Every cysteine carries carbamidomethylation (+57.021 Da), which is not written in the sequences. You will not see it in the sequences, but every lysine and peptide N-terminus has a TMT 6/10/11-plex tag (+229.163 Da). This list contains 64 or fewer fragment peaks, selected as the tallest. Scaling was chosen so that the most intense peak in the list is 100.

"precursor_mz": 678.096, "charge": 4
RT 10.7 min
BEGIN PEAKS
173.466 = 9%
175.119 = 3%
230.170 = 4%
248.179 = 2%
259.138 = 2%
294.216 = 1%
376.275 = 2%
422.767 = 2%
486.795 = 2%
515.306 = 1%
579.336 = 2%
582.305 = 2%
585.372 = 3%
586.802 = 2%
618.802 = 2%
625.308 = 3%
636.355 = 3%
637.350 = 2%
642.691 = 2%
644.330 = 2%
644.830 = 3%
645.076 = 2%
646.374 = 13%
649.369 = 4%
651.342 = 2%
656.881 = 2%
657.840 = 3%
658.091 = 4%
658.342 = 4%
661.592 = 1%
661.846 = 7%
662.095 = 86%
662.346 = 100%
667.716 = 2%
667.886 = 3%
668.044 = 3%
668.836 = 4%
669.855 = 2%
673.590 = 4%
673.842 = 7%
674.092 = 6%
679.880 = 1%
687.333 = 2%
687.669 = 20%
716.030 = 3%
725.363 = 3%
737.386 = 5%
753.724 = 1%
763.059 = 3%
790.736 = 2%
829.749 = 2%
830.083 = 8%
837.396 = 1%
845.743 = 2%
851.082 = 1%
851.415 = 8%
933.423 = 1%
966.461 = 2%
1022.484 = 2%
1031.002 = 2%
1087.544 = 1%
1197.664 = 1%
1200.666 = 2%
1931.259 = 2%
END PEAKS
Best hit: KQEQGQNSDRDSNDILM(+15.99)TR
Reliability: confident
Modifications: oxidation on M17 | Theoretical neutral mass: 2708.3554 Da | Matched intensity: 71% | Backbone bonds with an ion: 13 of 18 | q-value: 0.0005 | Protein: pyridoxal kinase (CTHT_0061020, G0SF71) | Protein's organism: Chaetomium thermophilum | Neutral mass: 2708.355 Da
Assignments: prec-CH4SO 4+ M+1 at 662.346 | prec-CH4SO 4+ at 662.095 | b14 3+ at 687.669 | prec-NH3 4+ at 673.842 | prec-NH3 4+ M+1 at 674.092 | b9 2+ at 737.386 | prec-H2O 4+ at 673.590 | y5 at 649.369 | cleaved tag at 230.170 | y5-CH4SO at 585.372 | b15 3+ at 725.363 | b16 3+ at 763.059 | y1 at 175.119 | b7 2+ at 636.355 | b3 2+ at 422.767 | y10 2+ at 618.802 | y10-CH4SO 2+ at 586.802 | b4 2+ at 486.795 | b14-NH3 2+ at 1022.484 | b6 2+ at 579.336 | b11 3+ at 582.305 | b14 2+ at 1031.002 | y2-NH3 at 259.138 | b15 2+ at 1087.544 | y16 2+ at 933.423 | b1 2+ at 294.216 | b5 2+ at 515.306 | b8 2+ at 679.880

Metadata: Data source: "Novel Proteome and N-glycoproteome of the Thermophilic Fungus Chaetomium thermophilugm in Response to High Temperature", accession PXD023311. The material is from Thermochaetoides thermophila. Recorded for this sample: strain: CGMCC 3.17990; material: mycelium; medium: CCM medium; time: 3 days growth; temperature: 30, 50 and 55 °C mixed in one TMT set; fraction: 11. The proteins had been digested by trypsin. Instrument: Q Exactive Plus; fragmentation: HCD.